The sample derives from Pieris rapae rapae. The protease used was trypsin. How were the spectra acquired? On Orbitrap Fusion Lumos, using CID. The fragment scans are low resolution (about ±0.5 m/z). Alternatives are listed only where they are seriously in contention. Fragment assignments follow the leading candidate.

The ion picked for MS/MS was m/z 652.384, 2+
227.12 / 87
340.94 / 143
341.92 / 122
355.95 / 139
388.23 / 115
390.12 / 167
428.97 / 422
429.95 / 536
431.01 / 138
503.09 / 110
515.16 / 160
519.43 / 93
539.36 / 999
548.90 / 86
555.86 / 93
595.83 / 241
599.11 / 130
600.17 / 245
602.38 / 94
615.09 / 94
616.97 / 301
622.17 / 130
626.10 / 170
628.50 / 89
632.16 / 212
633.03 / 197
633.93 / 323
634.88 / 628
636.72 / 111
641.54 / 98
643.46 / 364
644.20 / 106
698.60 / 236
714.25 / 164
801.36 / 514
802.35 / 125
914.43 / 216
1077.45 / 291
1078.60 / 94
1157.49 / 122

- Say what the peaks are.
  y(3) +KLK at 388.23 | y(5) +PD at 600.17 | y(6) +N at 714.25 | y(7) +S at 801.36 | y(8) +I at 914.43 | y(9) +Y at 1077.45 | y(9) 2+ at 539.36 | y(10) 2+ +L at 595.83 | b(2) +IL at 227.12 | b(3) +Y at 390.12 | b(10) at 1157.49 | y(4) or b(4) at 503.09 | p-H2O 2+ at 643.46 | y(7) isotope at 802.35 | y(9) isotope at 1078.60

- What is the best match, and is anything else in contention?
  #1 ILYISNPDKLK	almost certain

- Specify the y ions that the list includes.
  y3, y5, y6, y7, y8, y9 and y10.

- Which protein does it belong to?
  Metalloendopeptidase (PIBRA_LOCUS9446, A0A9P0TKE3, Pieris brassicae), residues 249 to 259; it is shared, with other genes numbering 1.

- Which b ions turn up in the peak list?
  b2, b3 and b10.

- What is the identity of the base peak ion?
  m/z 539.36 is assigned as y(9) 2+, that is, the last 9 residues (YISNPDKLK), charge 2+.